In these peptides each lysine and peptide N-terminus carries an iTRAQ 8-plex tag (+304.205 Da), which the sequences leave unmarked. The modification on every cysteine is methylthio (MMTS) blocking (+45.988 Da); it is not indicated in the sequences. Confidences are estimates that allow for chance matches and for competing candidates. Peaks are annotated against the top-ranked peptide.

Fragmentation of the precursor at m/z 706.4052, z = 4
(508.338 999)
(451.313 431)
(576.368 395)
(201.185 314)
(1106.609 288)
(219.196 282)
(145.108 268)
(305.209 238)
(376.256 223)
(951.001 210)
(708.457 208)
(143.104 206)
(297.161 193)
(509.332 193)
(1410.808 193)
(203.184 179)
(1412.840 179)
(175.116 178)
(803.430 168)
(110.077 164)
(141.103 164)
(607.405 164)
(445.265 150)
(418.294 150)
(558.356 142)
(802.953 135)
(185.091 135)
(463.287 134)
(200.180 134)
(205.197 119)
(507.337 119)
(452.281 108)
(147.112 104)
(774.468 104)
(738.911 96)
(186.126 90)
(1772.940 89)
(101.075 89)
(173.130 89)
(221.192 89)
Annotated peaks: y1+ = 451.313, y2+ = 508.338, y3+ = 607.405, y4+ = 708.457, b1+ = 376.256, b2+ = 463.287, b3+ = 576.368, b5+ = 774.468, b11++ = 738.911, b12++ = 802.953, b14+ = 1772.940, b15++ = 951.001, b2-H2O+ = 445.265, b3-H2O+ = 558.356
Matches:
1) ASLPTLGFTHFQPAQLTTVGK | confident
Formula: C116[13C]14H208N32[15N]2O35
Cleavages seen: 12 of 20
Protein match: Adenylosuccinate lyase (ADSL, P30566)
Location: 150-170
Stretches of unproven order: P4-T5, L6-F11, P13-A14, L16-T17

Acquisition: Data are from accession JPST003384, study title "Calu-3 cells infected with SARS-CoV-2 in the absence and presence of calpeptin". Material from Homo sapiens was analysed. Conditions of this sample: strain: Calu-3; material: cells. Peptides were generated by digestion with trypsin. Tandem mass spectra were obtained on TripleTOF 5600.